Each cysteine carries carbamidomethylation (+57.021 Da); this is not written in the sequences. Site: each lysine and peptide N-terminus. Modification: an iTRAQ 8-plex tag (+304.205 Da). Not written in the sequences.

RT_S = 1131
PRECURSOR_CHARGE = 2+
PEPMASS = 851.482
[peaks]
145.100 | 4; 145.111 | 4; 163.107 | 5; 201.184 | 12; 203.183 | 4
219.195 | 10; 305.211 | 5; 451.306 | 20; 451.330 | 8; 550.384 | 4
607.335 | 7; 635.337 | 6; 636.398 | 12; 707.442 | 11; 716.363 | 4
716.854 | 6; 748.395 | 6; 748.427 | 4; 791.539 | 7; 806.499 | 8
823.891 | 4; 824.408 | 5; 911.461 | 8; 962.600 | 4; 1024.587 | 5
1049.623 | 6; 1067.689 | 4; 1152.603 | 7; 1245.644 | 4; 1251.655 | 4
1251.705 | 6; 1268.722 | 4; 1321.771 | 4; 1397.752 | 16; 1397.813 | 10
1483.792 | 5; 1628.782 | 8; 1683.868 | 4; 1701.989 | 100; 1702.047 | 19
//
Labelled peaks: 305.211 -> cleaved tag | 451.306 -> y1 | 550.384 -> y2 | 607.335 -> a3 | 635.337 -> b3 | 748.427 -> b4 | 791.539 -> y4 | 911.461 -> b5 | 1024.587 -> b6 | 1067.689 -> y6 | 1152.603 -> b7 | 1251.705 -> b8
Proposed peptide: SNELYLQVK - secure, 99%
Modifications: only the fixed ones
Backbone bonds with an ion: 6 of 8
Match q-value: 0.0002
Residues whose order the peaks leave open: S1-E3

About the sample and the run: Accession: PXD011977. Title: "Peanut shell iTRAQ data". Sample organism: Arachis hypogaea. Cleavage enzyme: trypsin. Instrument of acquisition: TripleTOF 5600.